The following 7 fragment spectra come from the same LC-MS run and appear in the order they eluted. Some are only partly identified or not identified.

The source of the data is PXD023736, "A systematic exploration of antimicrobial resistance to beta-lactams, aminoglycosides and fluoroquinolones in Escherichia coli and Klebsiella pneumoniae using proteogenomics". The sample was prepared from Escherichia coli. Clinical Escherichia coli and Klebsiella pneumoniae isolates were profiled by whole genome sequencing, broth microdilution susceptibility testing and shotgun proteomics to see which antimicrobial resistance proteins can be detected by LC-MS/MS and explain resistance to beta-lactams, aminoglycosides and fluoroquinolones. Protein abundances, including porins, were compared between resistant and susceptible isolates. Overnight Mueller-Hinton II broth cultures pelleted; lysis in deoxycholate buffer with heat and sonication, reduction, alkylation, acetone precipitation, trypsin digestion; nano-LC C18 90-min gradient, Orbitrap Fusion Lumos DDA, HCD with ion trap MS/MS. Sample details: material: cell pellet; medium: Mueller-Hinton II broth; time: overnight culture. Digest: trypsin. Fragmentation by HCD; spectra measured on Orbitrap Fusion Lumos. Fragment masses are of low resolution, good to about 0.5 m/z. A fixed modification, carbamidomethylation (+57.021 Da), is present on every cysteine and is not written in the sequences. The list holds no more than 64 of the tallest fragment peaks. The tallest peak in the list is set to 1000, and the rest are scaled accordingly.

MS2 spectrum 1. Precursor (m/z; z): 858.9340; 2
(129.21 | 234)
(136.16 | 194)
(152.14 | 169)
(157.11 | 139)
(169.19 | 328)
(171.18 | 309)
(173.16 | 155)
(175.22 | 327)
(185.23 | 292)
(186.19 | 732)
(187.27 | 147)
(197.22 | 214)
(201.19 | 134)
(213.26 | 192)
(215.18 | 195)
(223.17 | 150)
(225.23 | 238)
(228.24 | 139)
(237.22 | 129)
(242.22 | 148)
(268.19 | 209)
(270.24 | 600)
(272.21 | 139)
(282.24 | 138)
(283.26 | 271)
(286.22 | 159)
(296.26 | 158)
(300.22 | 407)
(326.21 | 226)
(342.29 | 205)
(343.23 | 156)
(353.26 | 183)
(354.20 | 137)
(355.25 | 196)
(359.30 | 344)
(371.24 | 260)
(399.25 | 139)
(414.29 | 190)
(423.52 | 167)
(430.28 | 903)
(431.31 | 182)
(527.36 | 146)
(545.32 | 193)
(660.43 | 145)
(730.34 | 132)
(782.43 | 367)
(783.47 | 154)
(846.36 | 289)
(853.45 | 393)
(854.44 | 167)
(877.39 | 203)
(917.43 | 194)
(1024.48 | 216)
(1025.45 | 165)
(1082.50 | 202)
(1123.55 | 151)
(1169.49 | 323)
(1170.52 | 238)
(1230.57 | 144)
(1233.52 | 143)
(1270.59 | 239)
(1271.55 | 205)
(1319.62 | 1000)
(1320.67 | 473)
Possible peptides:
1) IGVLTSGGDAPGM[Oxidation]N[Deamidated]AAIR (highly likely)
Matched intensity: 37% | Protein: ATP-dependent 6-phosphofructokinase isozyme 1 (pfkA, P0A797) | Order not fixed by the main ion series: I1-G2, L4-T5, S6-D9, P11-M13, A16-I17
Peak assignments:
(129.21 | 234) ?
(136.16 | 194) ?
(152.14 | 169) ?
(157.11 | 139) y1-H2O
(169.19 | 328) ?
(171.18 | 309) b2
(173.16 | 155) ?
(175.22 | 327) y1
(185.23 | 292) ?
(186.19 | 732) ?
(187.27 | 147) ?
(197.22 | 214) ?
(201.19 | 134) ?
(213.26 | 192) ?
(215.18 | 195) ?
(223.17 | 150) ?
(225.23 | 238) ?
(228.24 | 139) ?
(237.22 | 129) ?
(242.22 | 148) a3
(268.19 | 209) ?
(270.24 | 600) b3
(272.21 | 139) ?
(282.24 | 138) ?
(283.26 | 271) ?
(286.22 | 159) ?
(296.26 | 158) ?
(300.22 | 407) ?
(326.21 | 226) ?
(342.29 | 205) y3-NH3
(343.23 | 156) ?
(353.26 | 183) ?
(354.20 | 137) ?
(355.25 | 196) a4
(359.30 | 344) y3
(371.24 | 260) ?
(399.25 | 139) ?
(414.29 | 190) ?
(423.52 | 167) ?
(430.28 | 903) y4
(431.31 | 182) y4 iso1
(527.36 | 146) y5-H2O
(545.32 | 193) y5
(660.43 | 145) ?
(730.34 | 132) ?
(782.43 | 367) b9-H2O
(783.47 | 154) b9-H2O iso1
(846.36 | 289) y8
(853.45 | 393) b10-H2O
(854.44 | 167) b10-H2O iso1
(877.39 | 203) ?
(917.43 | 194) y9
(1024.48 | 216) ?
(1025.45 | 165) ?
(1082.50 | 202) ?
(1123.55 | 151) ?
(1169.49 | 323) ?
(1170.52 | 238) ?
(1230.57 | 144) ?
(1233.52 | 143) y13
(1270.59 | 239) b14-NH3
(1271.55 | 205) b14-NH3 iso1
(1319.62 | 1000) ?
(1320.67 | 473) ?

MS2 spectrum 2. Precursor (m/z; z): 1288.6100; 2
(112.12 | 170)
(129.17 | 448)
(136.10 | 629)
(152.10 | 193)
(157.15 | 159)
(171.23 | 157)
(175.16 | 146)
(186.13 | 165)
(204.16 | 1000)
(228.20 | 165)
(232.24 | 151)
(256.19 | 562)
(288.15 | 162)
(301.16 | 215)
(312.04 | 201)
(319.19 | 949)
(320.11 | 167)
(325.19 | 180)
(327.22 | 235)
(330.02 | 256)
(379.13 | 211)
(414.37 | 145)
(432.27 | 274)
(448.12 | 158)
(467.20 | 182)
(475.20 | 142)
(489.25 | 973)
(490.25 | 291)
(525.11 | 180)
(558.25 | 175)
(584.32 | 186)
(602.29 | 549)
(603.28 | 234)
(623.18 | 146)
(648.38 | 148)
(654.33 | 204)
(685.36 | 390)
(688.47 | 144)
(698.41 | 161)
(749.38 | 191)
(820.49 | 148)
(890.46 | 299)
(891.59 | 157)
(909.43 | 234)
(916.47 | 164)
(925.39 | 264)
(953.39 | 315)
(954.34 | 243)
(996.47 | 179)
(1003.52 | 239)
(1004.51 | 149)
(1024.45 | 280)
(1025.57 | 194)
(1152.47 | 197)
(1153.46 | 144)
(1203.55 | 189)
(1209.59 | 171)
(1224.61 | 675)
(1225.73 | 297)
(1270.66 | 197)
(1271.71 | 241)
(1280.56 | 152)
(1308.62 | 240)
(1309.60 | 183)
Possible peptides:
1) GVVACSAGNHAQGVSLSCAM[Oxidation]LGIDGK isolated at M+1 (almost certain)
Matched intensity: 54% | Protein: L-threonine dehydratase catabolic TdcB (tdcB, P0AGF8) | Order not fixed by the main ion series: G1-V2, C5-H10, S15-C18, G25-K26
Peak assignments:
(112.12 | 170) ?
(129.17 | 448) a2
(136.10 | 629) ?
(152.10 | 193) ?
(157.15 | 159) b2
(171.23 | 157) ?
(175.16 | 146) ?
(186.13 | 165) y2-H2O
(204.16 | 1000) y2
(228.20 | 165) a3
(232.24 | 151) ?
(256.19 | 562) b3
(288.15 | 162) ?
(301.16 | 215) y3-H2O
(312.04 | 201) ?
(319.19 | 949) y3
(320.11 | 167) ?
(325.19 | 180) ?
(327.22 | 235) b4
(330.02 | 256) ?
(379.13 | 211) ?
(414.37 | 145) ?
(432.27 | 274) y4
(448.12 | 158) ?
(467.20 | 182) ?
(475.20 | 142) ?
(489.25 | 973) y5
(490.25 | 291) y5 iso1
(525.11 | 180) ?
(558.25 | 175) ?
(584.32 | 186) y6-H2O
(602.29 | 549) y6
(603.28 | 234) y6 iso1
(623.18 | 146) ?
(648.38 | 148) ?
(654.33 | 204) ?
(685.36 | 390) ?
(688.47 | 144) ?
(698.41 | 161) ?
(749.38 | 191) y7
(820.49 | 148) y8
(890.46 | 299) ?
(891.59 | 157) ?
(909.43 | 234) ?
(916.47 | 164) ?
(925.39 | 264) a10
(953.39 | 315) b10
(954.34 | 243) b10 iso1
(996.47 | 179) a11
(1003.52 | 239) ?
(1004.51 | 149) ?
(1024.45 | 280) b11
(1025.57 | 194) b11 iso1
(1152.47 | 197) b12
(1153.46 | 144) b12 iso1
(1203.55 | 189) ?
(1209.59 | 171) b13
(1224.61 | 675) ?
(1225.73 | 297) ?
(1270.66 | 197) ?
(1271.71 | 241) ?
(1280.56 | 152) ?
(1308.62 | 240) b14
(1309.60 | 183) b14 iso1

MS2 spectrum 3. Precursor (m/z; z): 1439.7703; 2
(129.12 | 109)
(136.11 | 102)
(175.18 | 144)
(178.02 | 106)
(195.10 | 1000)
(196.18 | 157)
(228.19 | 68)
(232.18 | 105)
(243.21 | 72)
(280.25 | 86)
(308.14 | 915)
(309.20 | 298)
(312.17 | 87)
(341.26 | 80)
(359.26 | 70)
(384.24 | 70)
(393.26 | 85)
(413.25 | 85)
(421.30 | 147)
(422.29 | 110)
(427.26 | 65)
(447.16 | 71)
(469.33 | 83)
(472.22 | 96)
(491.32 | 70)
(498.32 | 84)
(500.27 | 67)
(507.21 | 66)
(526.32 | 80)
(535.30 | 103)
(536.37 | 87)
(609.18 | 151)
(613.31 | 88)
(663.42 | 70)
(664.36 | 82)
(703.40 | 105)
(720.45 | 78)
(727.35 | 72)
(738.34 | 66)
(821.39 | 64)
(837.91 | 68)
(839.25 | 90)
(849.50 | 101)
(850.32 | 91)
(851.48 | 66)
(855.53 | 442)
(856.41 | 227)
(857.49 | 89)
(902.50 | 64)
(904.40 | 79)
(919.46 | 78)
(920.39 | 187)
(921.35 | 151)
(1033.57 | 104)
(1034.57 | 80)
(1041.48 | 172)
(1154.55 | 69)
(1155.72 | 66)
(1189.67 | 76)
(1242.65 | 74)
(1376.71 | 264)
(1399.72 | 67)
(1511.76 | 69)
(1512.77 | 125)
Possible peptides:
1) GHIINKGEAIGVIAAQSIGEPGTQLTM[Oxidation]R isolated at M+1 (almost certain)
Matched intensity: 44% | Protein: DNA-directed RNA polymerase subunit beta' (rpoC, P0A8T8) | Order not fixed by the main ion series: G1-H2, G11-V12, I13-E20, P21-T23, Q24-M27
Peak assignments:
(129.12 | 109) ?
(136.11 | 102) ?
(175.18 | 144) y1
(178.02 | 106) b2-NH3
(195.10 | 1000) b2
(196.18 | 157) ?
(228.19 | 68) ?
(232.18 | 105) ?
(243.21 | 72) ?
(280.25 | 86) a3
(308.14 | 915) b3
(309.20 | 298) ?
(312.17 | 87) ?
(341.26 | 80) ?
(359.26 | 70) ?
(384.24 | 70) ?
(393.26 | 85) a4
(413.25 | 85) ?
(421.30 | 147) b4
(422.29 | 110) ?
(427.26 | 65) ?
(447.16 | 71) ?
(469.33 | 83) ?
(472.22 | 96) ?
(491.32 | 70) ?
(498.32 | 84) ?
(500.27 | 67) ?
(507.21 | 66) a5
(526.32 | 80) ?
(535.30 | 103) b5
(536.37 | 87) ?
(609.18 | 151) ?
(613.31 | 88) ?
(663.42 | 70) b6
(664.36 | 82) y5
(703.40 | 105) b7-NH3
(720.45 | 78) b7
(727.35 | 72) ?
(738.34 | 66) ?
(821.39 | 64) a8
(837.91 | 68) ?
(839.25 | 90) ?
(849.50 | 101) b8
(850.32 | 91) ?
(851.48 | 66) ?
(855.53 | 442) ?
(856.41 | 227) ?
(857.49 | 89) ?
(902.50 | 64) ?
(904.40 | 79) ?
(919.46 | 78) y8
(920.39 | 187) b9
(921.35 | 151) ?
(1033.57 | 104) b10
(1034.57 | 80) b10 iso1
(1041.48 | 172) ?
(1154.55 | 69) ?
(1155.72 | 66) ?
(1189.67 | 76) b12
(1242.65 | 74) ?
(1376.71 | 264) ?
(1399.72 | 67) ?
(1511.76 | 69) ?
(1512.77 | 125) ?

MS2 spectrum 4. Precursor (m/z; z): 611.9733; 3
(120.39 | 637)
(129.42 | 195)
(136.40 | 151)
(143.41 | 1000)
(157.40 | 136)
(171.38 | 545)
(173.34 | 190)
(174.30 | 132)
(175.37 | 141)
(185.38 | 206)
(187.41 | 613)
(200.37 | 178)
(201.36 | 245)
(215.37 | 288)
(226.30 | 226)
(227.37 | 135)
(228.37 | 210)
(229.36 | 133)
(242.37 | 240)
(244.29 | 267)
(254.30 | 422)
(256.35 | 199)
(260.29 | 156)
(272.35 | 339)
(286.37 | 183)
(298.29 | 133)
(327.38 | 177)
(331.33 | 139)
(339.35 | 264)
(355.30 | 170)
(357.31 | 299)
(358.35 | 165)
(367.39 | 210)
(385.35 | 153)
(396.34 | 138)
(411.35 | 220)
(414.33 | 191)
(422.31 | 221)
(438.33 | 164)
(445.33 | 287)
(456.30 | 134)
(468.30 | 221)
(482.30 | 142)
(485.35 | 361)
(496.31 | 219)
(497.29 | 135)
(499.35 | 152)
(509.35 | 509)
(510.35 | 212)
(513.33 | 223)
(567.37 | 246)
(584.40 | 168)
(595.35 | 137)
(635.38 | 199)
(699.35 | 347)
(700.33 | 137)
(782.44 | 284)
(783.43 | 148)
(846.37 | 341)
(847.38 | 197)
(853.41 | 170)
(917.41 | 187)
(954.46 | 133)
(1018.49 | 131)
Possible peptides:
1) GITITSAATTAFW[Trp->Kynurenin]SGM[Oxidation]AK (highly likely)
Matched intensity: 40% | Protein: Elongation factor G (fusA, P0A6N0) | Order not fixed by the main ion series: G1-I2, T5-T9, G15-K18
Peak assignments:
(120.39 | 637) imm(F)
(129.42 | 195) ?
(136.40 | 151) ?
(143.41 | 1000) a2
(157.40 | 136) ?
(171.38 | 545) b2
(173.34 | 190) ?
(174.30 | 132) ?
(175.37 | 141) ?
(185.38 | 206) ?
(187.41 | 613) ?
(200.37 | 178) ?
(201.36 | 245) ?
(215.37 | 288) ?
(226.30 | 226) ?
(227.37 | 135) ?
(228.37 | 210) ?
(229.36 | 133) ?
(242.37 | 240) ?
(244.29 | 267) a3
(254.30 | 422) b3-H2O
(256.35 | 199) ?
(260.29 | 156) ?
(272.35 | 339) b3
(286.37 | 183) ?
(298.29 | 133) ?
(327.38 | 177) ?
(331.33 | 139) ?
(339.35 | 264) ?
(355.30 | 170) ?
(357.31 | 299) ?
(358.35 | 165) ?
(367.39 | 210) b4-H2O
(385.35 | 153) b4
(396.34 | 138) ?
(411.35 | 220) ?
(414.33 | 191) ?
(422.31 | 221) y4
(438.33 | 164) ?
(445.33 | 287) ?
(456.30 | 134) ?
(468.30 | 221) b5-H2O
(482.30 | 142) ?
(485.35 | 361) ?
(496.31 | 219) ?
(497.29 | 135) ?
(499.35 | 152) ?
(509.35 | 509) y5
(510.35 | 212) y5 iso1
(513.33 | 223) ?
(567.37 | 246) ?
(584.40 | 168) ?
(595.35 | 137) ?
(635.38 | 199) ?
(699.35 | 347) y6
(700.33 | 137) y6 iso1
(782.44 | 284) ?
(783.43 | 148) ?
(846.37 | 341) y7
(847.38 | 197) y7 iso1
(853.41 | 170) ?
(917.41 | 187) y8
(954.46 | 133) ?
(1018.49 | 131) y9

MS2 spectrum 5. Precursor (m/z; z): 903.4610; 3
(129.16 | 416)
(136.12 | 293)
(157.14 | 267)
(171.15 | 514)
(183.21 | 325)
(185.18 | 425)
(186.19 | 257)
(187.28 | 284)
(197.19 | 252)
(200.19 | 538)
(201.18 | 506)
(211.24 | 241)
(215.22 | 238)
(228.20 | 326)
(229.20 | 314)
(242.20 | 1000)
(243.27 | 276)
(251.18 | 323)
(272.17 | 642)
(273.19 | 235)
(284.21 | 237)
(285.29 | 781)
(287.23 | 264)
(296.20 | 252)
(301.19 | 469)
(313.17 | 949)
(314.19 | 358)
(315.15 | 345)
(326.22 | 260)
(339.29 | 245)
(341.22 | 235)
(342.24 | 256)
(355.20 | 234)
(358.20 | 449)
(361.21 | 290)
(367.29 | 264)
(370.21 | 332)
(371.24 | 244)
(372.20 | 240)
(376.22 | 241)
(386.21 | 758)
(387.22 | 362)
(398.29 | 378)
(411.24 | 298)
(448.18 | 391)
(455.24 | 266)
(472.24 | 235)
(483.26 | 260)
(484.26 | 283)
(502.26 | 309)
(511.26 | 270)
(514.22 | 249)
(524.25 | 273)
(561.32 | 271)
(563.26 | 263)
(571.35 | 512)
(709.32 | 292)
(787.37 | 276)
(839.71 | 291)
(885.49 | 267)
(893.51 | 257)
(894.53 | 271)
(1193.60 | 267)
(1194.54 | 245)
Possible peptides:
1) IGAAIGSGIGGLGLIEENHTSLM[Oxidation]N[Deamidated]GGPR (more likely than not)
Peak assignments:
(129.16 | 416) ?
(136.12 | 293) ?
(157.14 | 267) y1-H2O or b4^2
(171.15 | 514) b2
(183.21 | 325) ?
(185.18 | 425) ?
(186.19 | 257) ?
(187.28 | 284) ?
(197.19 | 252) ?
(200.19 | 538) ?
(201.18 | 506) ?
(211.24 | 241) ?
(215.22 | 238) ?
(228.20 | 326) ?
(229.20 | 314) ?
(242.20 | 1000) b3
(243.27 | 276) ?
(251.18 | 323) y5^2
(272.17 | 642) y2
(273.19 | 235) ?
(284.21 | 237) ?
(285.29 | 781) ?
(287.23 | 264) ?
(296.20 | 252) ?
(301.19 | 469) ?
(313.17 | 949) b4
(314.19 | 358) ?
(315.15 | 345) ?
(326.22 | 260) ?
(339.29 | 245) ?
(341.22 | 235) ?
(342.24 | 256) ?
(355.20 | 234) ?
(358.20 | 449) ?
(361.21 | 290) ?
(367.29 | 264) ?
(370.21 | 332) ?
(371.24 | 244) ?
(372.20 | 240) ?
(376.22 | 241) ?
(386.21 | 758) y4
(387.22 | 362) ?
(398.29 | 378) ?
(411.24 | 298) ?
(448.18 | 391) ?
(455.24 | 266) ?
(472.24 | 235) ?
(483.26 | 260) b6
(484.26 | 283) y5-NH3 or b12^2
(502.26 | 309) ?
(511.26 | 270) ?
(514.22 | 249) ?
(524.25 | 273) ?
(561.32 | 271) ?
(563.26 | 263) ?
(571.35 | 512) ?
(709.32 | 292) ?
(787.37 | 276) ?
(839.71 | 291) ?
(885.49 | 267) ?
(893.51 | 257) ?
(894.53 | 271) ?
(1193.60 | 267) ?
(1194.54 | 245) ?

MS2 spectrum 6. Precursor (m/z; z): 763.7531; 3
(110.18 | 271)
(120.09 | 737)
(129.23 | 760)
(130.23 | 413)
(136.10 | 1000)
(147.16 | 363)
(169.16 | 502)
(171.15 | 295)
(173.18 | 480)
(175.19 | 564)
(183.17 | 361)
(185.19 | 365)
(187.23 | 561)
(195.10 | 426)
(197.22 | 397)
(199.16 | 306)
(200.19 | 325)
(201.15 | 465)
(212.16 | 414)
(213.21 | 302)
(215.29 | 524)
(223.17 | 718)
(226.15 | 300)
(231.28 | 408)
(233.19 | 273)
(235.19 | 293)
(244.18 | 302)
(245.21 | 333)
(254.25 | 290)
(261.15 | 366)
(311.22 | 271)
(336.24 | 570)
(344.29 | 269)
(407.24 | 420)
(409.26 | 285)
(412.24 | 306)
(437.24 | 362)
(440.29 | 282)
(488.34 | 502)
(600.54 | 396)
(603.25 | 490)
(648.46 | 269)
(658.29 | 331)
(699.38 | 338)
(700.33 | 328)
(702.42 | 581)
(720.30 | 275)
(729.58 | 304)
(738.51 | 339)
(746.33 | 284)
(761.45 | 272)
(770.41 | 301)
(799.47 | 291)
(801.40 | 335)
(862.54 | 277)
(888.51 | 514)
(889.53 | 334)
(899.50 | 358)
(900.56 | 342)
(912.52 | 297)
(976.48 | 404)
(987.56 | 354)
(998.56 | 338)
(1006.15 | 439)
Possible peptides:
1) LTGM[Oxidation]AFRVPTPN[Deamidated]VSVVDLTVR (more likely than not)
2) LTGM[Oxidation]AFRVPTPNVSVVDLTVR isolated at M+1 (less likely)
Protein: Glyceraldehyde-3-phosphate dehydrogenase A (gapA, P0A9B4)
Peak assignments (first sequence):
(110.18 | 271) ?
(120.09 | 737) imm(F)
(129.23 | 760) ?
(130.23 | 413) ?
(136.10 | 1000) ?
(147.16 | 363) ?
(169.16 | 502) ?
(171.15 | 295) ?
(173.18 | 480) ?
(175.19 | 564) y1
(183.17 | 361) ?
(185.19 | 365) ?
(187.23 | 561) a2
(195.10 | 426) ?
(197.22 | 397) ?
(199.16 | 306) ?
(200.19 | 325) ?
(201.15 | 465) ?
(212.16 | 414) ?
(213.21 | 302) ?
(215.29 | 524) ?
(223.17 | 718) ?
(226.15 | 300) ?
(231.28 | 408) ?
(233.19 | 273) ?
(235.19 | 293) ?
(244.18 | 302) a3
(245.21 | 333) ?
(254.25 | 290) b3-H2O
(261.15 | 366) ?
(311.22 | 271) ?
(336.24 | 570) ?
(344.29 | 269) ?
(407.24 | 420) ?
(409.26 | 285) ?
(412.24 | 306) ?
(437.24 | 362) ?
(440.29 | 282) ?
(488.34 | 502) y4
(600.54 | 396) y11^2
(603.25 | 490) y5
(648.46 | 269) ?
(658.29 | 331) ?
(699.38 | 338) y13^2
(700.33 | 328) ?
(702.42 | 581) y6
(720.30 | 275) ?
(729.58 | 304) ?
(738.51 | 339) ?
(746.33 | 284) ?
(761.45 | 272) ?
(770.41 | 301) ?
(799.47 | 291) ?
(801.40 | 335) y7
(862.54 | 277) ?
(888.51 | 514) y8
(889.53 | 334) y8 iso1
(899.50 | 358) ?
(900.56 | 342) ?
(912.52 | 297) ?
(976.48 | 404) ?
(987.56 | 354) y9
(998.56 | 338) ?
(1006.15 | 439) ?

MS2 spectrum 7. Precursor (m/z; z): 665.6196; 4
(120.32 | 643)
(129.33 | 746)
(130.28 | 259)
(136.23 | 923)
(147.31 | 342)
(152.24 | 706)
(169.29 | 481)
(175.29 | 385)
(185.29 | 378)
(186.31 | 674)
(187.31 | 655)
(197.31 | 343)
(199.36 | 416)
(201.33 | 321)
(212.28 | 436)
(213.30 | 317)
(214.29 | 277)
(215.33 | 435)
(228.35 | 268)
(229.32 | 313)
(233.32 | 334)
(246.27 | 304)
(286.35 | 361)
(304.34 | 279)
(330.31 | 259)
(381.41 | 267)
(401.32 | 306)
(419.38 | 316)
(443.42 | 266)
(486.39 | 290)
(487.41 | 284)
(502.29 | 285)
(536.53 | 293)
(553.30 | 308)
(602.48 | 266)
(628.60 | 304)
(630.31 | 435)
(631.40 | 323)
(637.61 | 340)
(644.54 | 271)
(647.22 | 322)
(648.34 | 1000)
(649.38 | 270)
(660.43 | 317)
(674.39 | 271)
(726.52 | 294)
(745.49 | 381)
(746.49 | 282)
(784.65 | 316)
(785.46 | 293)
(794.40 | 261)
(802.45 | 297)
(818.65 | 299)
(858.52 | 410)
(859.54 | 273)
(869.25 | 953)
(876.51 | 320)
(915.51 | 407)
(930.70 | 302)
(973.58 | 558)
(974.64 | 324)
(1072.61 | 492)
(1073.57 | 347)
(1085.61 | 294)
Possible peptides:
1) LTGM[Oxidation]AFRVPTPN[Deamidated]VSVVDLTVRLEK (about even)
2) LTGM[Oxidation]AFR[Deamidated]VPTPNVSVVDLTVRLEK (less likely)
Peak assignments (first sequence):
(120.32 | 643) imm(F)
(129.33 | 746) ?
(130.28 | 259) ?
(136.23 | 923) ?
(147.31 | 342) y1
(152.24 | 706) ?
(169.29 | 481) ?
(175.29 | 385) ?
(185.29 | 378) ?
(186.31 | 674) ?
(187.31 | 655) ?
(197.31 | 343) ?
(199.36 | 416) ?
(201.33 | 321) ?
(212.28 | 436) ?
(213.30 | 317) ?
(214.29 | 277) ?
(215.33 | 435) b2
(228.35 | 268) ?
(229.32 | 313) ?
(233.32 | 334) ?
(246.27 | 304) ?
(286.35 | 361) ?
(304.34 | 279) ?
(330.31 | 259) ?
(381.41 | 267) ?
(401.32 | 306) ?
(419.38 | 316) b4
(443.42 | 266) ?
(486.39 | 290) ?
(487.41 | 284) ?
(502.29 | 285) ?
(536.53 | 293) ?
(553.30 | 308) ?
(602.48 | 266) ?
(628.60 | 304) ?
(630.31 | 435) ?
(631.40 | 323) ?
(637.61 | 340) ?
(644.54 | 271) y5
(647.22 | 322) ?
(648.34 | 1000) ?
(649.38 | 270) ?
(660.43 | 317) ?
(674.39 | 271) ?
(726.52 | 294) ?
(745.49 | 381) y6
(746.49 | 282) ?
(784.65 | 316) ?
(785.46 | 293) ?
(794.40 | 261) b15^2
(802.45 | 297) ?
(818.65 | 299) ?
(858.52 | 410) y7
(859.54 | 273) y7 iso1
(869.25 | 953) ?
(876.51 | 320) ?
(915.51 | 407) ?
(930.70 | 302) ?
(973.58 | 558) y8
(974.64 | 324) y8 iso1
(1072.61 | 492) y9
(1073.57 | 347) y9 iso1
(1085.61 | 294) y19^2